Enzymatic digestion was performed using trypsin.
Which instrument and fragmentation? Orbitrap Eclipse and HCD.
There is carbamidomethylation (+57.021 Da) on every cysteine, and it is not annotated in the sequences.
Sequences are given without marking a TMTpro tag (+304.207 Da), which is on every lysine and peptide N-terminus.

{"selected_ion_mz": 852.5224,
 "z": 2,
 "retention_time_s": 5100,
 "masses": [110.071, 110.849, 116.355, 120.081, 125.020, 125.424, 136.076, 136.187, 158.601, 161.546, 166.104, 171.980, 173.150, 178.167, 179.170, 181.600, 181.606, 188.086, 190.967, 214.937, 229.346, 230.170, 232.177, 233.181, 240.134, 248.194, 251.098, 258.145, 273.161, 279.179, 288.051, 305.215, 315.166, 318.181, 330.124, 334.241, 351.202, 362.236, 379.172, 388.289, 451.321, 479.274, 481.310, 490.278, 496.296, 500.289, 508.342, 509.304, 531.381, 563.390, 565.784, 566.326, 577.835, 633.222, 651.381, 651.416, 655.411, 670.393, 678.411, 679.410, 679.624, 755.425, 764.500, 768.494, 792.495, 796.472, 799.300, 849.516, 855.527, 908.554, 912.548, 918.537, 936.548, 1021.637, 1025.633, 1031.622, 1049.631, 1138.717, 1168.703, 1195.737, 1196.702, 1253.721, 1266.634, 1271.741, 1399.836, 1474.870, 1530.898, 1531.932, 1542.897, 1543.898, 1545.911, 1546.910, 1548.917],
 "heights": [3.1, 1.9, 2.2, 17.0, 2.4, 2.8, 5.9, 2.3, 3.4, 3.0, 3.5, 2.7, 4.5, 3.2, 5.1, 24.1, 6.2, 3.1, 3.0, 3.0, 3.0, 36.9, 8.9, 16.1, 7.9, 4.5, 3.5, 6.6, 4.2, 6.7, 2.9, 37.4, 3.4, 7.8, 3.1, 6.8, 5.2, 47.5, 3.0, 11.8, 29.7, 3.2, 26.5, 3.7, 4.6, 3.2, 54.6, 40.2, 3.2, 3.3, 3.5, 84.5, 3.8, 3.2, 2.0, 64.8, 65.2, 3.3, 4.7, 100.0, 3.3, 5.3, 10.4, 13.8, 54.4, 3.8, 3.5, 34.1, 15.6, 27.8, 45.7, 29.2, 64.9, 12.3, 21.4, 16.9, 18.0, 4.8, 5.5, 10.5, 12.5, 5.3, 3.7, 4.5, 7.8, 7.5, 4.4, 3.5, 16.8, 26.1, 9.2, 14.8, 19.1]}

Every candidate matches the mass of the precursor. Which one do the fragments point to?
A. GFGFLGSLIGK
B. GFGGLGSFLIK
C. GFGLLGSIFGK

Best fit: C

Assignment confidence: high, 99%
Peak assignments: imm(F) 120.081, int. LGS-H2O 240.134, int. LGS 258.145, cleaved tag 305.215, int. FGL 318.181, a1 334.241, b1 362.236, y1 451.321, a2 481.310, y2 508.342, b2 509.304, b3 566.326, a4 651.416, y3 655.411, b4 679.410, a5 764.500, y4 768.494, b5 792.495, b6 849.516, y5 855.527, a7 908.554, y6 912.548, b7-H2O 918.537, b7 936.548, a8 1021.637, y7 1025.633, b8-H2O 1031.622, b8 1049.631, y8 1138.717, a9 1168.703, y9 1195.737, b9 1196.702, b10 1253.721